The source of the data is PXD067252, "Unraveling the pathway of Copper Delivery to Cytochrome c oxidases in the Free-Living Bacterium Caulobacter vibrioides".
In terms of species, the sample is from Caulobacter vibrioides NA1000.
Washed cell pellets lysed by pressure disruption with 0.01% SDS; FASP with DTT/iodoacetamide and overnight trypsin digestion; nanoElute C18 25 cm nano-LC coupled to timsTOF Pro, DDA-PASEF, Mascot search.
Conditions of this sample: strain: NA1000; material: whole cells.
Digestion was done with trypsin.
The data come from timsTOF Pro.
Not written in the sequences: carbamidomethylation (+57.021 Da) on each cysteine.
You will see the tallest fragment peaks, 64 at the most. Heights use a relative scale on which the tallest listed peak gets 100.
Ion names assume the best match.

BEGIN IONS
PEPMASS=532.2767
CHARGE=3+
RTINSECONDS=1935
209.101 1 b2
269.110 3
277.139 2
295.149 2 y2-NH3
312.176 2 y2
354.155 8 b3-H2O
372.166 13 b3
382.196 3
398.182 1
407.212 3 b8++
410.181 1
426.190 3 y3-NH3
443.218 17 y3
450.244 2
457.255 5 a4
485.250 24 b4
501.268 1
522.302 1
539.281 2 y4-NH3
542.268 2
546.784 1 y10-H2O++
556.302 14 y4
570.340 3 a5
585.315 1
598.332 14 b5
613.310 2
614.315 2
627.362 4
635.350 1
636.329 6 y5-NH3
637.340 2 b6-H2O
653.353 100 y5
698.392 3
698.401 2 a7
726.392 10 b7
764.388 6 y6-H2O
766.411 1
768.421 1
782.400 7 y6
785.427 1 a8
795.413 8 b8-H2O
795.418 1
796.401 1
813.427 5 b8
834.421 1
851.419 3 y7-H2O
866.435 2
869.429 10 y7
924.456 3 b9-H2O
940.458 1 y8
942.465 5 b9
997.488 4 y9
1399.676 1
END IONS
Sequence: HAYLLGASEPLMHR - secure, 99%
PTMs: none
Formula: C71H111N21O19S
Monoisotopic mass: 1593.8086 Da
Error: -0.2 ppm
Intensity explained: 88%
Backbone bonds with an ion: 11 of 13
From protein: Alanine--tRNA ligase (alaS, Q9A5C1)
Position in protein: 312-325
Protein's organism: Caulobacter vibrioides
Precursor neutral mass: 1593.808 Da